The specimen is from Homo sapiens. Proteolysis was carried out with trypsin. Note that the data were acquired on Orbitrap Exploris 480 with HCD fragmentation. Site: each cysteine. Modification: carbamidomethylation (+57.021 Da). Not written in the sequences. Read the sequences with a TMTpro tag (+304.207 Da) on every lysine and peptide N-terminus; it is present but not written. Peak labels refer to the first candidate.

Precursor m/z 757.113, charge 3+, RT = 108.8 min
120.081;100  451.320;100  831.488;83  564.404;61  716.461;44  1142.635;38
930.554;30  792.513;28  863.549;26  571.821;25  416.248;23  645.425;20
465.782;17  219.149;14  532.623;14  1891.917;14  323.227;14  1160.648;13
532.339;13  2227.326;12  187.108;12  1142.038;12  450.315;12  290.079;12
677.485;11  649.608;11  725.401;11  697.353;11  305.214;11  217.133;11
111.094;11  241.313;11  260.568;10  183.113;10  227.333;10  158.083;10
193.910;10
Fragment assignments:
120.081 immonium F
305.214 whole tag
451.320 y1
532.339 b2
564.404 y2
645.425 b3
677.485 y3
716.461 b4
792.513 y4
831.488 b5
863.549 y5
930.554 b6
1142.635 b8-H2O
1160.648 b8
Rank 1: NLLADVETFVADILK
Confidence in the match: 0.99
Modifications: only the fixed ones; Calculated mass: 2268.3226 Da; From protein: Src kinase-associated phosphoprotein 2 (SKAP2, O75563); Measured neutral mass: 2268.317 Da